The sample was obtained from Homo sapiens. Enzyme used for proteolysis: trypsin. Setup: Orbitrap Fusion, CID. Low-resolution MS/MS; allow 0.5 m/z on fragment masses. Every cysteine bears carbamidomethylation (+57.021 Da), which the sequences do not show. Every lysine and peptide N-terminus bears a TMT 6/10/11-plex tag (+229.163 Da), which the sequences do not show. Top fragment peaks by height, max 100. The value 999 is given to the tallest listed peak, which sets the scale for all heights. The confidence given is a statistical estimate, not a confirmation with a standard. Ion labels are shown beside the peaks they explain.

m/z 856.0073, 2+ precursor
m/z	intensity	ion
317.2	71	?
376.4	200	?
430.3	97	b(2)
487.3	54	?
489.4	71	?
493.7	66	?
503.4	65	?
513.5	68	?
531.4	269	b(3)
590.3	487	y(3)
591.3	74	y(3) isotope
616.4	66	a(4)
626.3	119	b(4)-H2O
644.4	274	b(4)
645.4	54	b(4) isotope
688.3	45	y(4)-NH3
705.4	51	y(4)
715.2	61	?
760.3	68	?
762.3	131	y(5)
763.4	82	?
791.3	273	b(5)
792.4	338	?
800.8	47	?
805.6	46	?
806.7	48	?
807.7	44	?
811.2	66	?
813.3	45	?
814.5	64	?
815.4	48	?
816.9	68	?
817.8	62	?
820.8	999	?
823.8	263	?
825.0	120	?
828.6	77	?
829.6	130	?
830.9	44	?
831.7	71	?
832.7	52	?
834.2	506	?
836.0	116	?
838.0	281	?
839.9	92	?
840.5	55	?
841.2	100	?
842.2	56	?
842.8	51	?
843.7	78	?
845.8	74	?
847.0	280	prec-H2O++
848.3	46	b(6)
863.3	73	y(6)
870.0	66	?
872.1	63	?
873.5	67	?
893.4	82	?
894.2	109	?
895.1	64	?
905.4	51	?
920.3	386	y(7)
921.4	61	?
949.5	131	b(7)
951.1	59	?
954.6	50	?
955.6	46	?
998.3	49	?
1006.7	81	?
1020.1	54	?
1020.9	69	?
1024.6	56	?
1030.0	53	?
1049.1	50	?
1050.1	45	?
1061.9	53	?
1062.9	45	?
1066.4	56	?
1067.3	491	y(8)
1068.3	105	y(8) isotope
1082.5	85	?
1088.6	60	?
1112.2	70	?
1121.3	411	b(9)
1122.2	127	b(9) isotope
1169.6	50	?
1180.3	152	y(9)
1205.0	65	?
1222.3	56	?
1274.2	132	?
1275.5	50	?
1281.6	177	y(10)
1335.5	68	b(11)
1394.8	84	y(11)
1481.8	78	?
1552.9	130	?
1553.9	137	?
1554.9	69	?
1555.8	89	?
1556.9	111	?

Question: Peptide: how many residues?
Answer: Length: 12 residues.

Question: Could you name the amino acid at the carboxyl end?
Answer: It is lysine (K).

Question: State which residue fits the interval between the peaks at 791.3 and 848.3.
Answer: For a gap of 57.0, the match is glycine (G), with residue mass 57.0.

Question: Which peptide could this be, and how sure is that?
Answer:
#1 SLTIFGTGDTLK (prob. 0.99)

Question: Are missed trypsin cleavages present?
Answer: Missed sites: 0.

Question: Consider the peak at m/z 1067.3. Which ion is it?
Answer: Identity of m/z 1067.3: y(8) - the last 8 residues (FGTGDTLK), charge 1+.

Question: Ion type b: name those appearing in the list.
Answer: b2, b3, b4, b5, b6, b7, b9 and b11.